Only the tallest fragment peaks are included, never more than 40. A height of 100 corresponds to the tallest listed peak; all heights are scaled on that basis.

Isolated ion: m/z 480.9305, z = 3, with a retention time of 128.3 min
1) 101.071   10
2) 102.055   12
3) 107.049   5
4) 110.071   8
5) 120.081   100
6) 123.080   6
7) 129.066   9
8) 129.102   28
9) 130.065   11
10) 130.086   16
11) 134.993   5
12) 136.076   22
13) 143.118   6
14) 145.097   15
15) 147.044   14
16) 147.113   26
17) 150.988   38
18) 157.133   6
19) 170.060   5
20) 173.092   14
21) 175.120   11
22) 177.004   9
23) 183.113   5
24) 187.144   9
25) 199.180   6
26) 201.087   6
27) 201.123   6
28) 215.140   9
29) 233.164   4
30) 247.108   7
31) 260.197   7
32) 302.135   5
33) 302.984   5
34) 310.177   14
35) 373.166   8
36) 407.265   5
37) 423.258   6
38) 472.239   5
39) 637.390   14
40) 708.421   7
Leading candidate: TAEAVNFATLLYK
How sure: near certain, 99%
PTMs: none
Precursor error: +2.5 ppm
Explained intensity: 63%
Bonds covered: 9 of 12
Measured neutral mass: 1439.770 Da
Fragment assignments:
imm(E)	102.055
imm(F)	120.081
y1-H2O	129.102
y1-NH3	130.086
imm(Y)	136.076
a2	145.097
y1	147.113
b2	173.092
internal TL-CO	187.144
internal AE	201.087
internal TL	215.140
b3	302.135
y2	310.177
b4	373.166
y3	423.258
b5	472.239
y5	637.390
y6	708.421

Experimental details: Organism: Homo sapiens. Experimental condition: strain: primary erythroid progenitor (CFU-E) cells; material: whole cell lysate; clinical group: healthy donor; treatment: unstimulated, growth factor deprived; method: label-free LC-MS/MS, Q Exactive. Digested with trypsin. Fragmentation = HCD.